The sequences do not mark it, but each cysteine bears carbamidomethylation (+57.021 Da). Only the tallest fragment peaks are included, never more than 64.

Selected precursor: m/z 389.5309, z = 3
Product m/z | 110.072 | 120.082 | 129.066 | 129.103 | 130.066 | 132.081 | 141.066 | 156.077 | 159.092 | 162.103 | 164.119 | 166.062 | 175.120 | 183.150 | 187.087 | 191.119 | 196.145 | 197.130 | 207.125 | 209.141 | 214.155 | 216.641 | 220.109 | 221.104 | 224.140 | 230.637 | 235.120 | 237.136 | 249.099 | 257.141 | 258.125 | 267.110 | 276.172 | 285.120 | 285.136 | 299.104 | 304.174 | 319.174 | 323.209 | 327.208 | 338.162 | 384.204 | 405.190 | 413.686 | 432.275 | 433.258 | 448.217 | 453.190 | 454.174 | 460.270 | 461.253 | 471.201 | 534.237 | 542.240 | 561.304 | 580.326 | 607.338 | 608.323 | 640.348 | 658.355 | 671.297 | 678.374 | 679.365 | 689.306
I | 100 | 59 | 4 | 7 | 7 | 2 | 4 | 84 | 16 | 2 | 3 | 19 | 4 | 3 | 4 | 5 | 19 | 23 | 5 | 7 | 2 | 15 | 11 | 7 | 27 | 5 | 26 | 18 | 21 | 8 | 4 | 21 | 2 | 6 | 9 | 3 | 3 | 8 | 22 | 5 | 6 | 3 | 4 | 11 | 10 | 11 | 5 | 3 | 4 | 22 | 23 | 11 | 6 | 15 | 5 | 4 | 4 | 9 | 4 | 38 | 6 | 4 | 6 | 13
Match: QLVHFAWEH (0.99)
Elemental formula: C56H75N15O13
Matched intensity: 64%
Bond coverage: 6 of 8
Observed mass: 1165.571 Da
Peak labels: 156.077 (y1); 285.120 (y2); 471.201 (y3); 542.240 (y4); 689.306 (y5); 413.686 (y6^2); 267.110 (y2-18); 453.190 (y3-18); 671.297 (y5-18); 224.140 (b2-18); 323.209 (b3-18); 460.270 (b4-18); 461.253 (b4-17); 230.637 (b4-18^2); 607.338 (b5-18); 608.323 (b5-17); 304.174 (b5-18^2); 678.374 (b6-18); 679.365 (b6-17); 214.155 (a2); 209.141 (int VH-28); 237.136 (int VH); 257.141 (int HF-28); 258.125 (int AW); 285.136 (int HF); 384.204 (int VHF); 534.237 (int FAWE); 110.072 (imm(H)); 120.082 (imm(F)); 159.092 (imm(W))

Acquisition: The sample comes from Homo sapiens. The technique used to fragment the peptides was HCD.